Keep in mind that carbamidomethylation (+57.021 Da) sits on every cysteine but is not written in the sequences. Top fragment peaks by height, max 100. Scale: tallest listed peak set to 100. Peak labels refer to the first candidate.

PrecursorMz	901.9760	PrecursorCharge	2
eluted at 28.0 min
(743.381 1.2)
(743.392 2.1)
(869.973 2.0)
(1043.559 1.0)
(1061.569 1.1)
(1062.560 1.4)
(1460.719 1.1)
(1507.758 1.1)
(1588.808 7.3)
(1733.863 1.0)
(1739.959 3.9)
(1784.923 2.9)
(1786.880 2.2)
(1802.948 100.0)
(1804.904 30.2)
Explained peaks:
y14	1460.719
y15	1588.808
b10	1061.569
b10-H2O	1043.559
p-CH4SO^2	869.973
p	1802.948
Best match: TIKTGQM[Oxidation]ATIPIGDQGR (uncertain)

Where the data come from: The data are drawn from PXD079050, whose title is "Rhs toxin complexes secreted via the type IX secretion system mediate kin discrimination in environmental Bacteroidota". Biological source: Chryseobacterium nematophagum. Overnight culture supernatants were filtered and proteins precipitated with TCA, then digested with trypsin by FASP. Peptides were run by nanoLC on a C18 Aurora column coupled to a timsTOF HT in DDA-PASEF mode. Sample details: material: culture supernatant (secreted proteins); genotype: wild type; time: overnight culture; extract: TCA precipitation. The enzyme used for digestion was trypsin. Run on timsTOF HT.